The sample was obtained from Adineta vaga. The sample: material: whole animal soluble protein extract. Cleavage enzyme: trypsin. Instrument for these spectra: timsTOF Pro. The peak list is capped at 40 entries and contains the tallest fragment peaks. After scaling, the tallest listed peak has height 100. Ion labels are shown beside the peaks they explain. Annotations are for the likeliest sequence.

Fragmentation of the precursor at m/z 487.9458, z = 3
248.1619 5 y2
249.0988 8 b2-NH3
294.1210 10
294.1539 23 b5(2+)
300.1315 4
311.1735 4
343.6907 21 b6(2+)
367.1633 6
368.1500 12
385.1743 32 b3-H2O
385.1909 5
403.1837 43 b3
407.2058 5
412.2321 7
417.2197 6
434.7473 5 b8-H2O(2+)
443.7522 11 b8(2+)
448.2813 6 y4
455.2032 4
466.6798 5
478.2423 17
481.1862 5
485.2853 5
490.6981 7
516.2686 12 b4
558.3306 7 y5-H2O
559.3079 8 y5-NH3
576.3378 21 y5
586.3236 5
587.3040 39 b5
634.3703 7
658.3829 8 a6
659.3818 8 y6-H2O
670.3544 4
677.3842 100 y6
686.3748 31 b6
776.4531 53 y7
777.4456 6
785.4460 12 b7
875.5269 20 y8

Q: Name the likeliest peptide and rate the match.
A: HQHIAVVTQSITK
How sure: confident, 99%

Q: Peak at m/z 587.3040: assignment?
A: The ion observed at m/z 587.3040 is b5. It represents the first 5 residues (HQHIA), charge 1+.

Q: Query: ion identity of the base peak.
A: The signal at m/z 677.3842 is annotated y6: the last 6 residues (TQSITK), charge 1+.

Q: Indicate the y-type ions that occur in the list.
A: y2, y4, y5, y6, y7 and y8.

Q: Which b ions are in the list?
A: b3, b4, b5, b6, b7 and b8.